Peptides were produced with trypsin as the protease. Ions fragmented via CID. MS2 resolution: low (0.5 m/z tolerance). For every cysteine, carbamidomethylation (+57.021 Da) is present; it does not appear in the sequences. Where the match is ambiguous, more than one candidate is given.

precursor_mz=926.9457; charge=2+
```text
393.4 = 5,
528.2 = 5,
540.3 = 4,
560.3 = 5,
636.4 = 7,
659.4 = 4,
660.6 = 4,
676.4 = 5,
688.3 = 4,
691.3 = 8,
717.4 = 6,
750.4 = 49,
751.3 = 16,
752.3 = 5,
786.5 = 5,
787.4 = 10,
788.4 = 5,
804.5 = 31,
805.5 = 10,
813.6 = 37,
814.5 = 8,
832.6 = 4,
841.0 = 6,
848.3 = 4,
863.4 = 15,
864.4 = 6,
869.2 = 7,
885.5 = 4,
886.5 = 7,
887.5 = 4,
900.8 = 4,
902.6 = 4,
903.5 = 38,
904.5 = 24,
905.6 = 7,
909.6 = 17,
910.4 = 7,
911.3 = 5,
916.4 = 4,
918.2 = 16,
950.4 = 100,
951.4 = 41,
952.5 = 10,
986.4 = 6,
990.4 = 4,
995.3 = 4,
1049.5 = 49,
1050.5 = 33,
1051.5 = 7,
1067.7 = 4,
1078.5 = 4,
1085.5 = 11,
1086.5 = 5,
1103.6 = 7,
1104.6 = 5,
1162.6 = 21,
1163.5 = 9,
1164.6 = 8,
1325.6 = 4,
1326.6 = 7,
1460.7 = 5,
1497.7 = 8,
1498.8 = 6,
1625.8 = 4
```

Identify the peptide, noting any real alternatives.
1. VQQGDYIVSINNESMR, 0.99

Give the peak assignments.
636.4	y5
750.4	y6
863.4	y7
950.4	y8
1049.5	y9
1162.6	y10
1325.6	y11
1497.7	y13
1625.8	y14
813.6	y14(2+)
528.2	b5
691.3	b6
804.5	b7
903.5	b8
990.4	b9
1103.6	b10
1460.7	b13
786.5	b7-H2O
787.4	b7-NH3
885.5	b8-H2O
886.5	b8-NH3
1085.5	b10-H2O
918.2	prec-H2O(2+)
751.3	y6 isotope
788.4	b7-NH3 isotope
805.5	b7 isotope
864.4	y7 isotope
887.5	b8-NH3 isotope
904.5	b8 isotope
951.4	y8 isotope
1050.5	y9 isotope
1104.6	b10 isotope
1163.5	y10 isotope
1498.8	y13 isotope

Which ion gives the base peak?
It is y8 at m/z 950.4: the last 8 residues (SINNESMR), charge 1+.